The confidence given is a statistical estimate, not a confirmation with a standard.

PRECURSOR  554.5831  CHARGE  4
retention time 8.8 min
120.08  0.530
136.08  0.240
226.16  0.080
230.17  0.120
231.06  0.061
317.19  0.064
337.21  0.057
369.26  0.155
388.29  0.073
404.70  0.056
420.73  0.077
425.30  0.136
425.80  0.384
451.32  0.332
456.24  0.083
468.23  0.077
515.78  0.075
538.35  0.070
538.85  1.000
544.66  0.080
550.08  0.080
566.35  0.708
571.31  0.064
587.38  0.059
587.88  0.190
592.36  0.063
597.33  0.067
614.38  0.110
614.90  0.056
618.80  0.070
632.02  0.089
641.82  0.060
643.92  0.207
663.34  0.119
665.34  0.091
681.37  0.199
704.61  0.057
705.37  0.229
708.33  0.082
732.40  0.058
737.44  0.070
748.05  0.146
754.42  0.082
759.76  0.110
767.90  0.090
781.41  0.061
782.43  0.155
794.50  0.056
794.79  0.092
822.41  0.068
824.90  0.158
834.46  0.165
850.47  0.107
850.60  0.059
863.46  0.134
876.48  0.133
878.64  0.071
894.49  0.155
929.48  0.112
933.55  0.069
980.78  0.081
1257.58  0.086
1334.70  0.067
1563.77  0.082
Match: [+304.2071]-K[+304.2071]LPEPLFTDDK[+304.2071]
Confidence in the match: 99%
Formula: C84[13C]21H170N16[15N]6O28; Precursor mass error: -2.2 ppm; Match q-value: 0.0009; Protein match: Rho GTPase-activating protein 23 (ARHGAP23, Q9P227); Location: 987-997; Observed mass: 2214.303 Da
Fragment matches: 451.32 y1, 226.16 y1^2, 566.35 y2, 681.37 y3, 782.43 y4, 929.48 y5, 369.26 b1^2, 850.60 b2, 425.80 b2^2, 538.85 b4^2, 587.38 b5^2, 643.92 b6^2, 456.24 y5-H2O^2, 550.08 precursor-H2O^4, 231.06 int. DD, 120.08 imm F

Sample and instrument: The origin of the sample is Homo sapiens. Proteins were cut into peptides with trypsin. Tandem mass spectra were obtained on Orbitrap Astral by means of HCD fragmentation.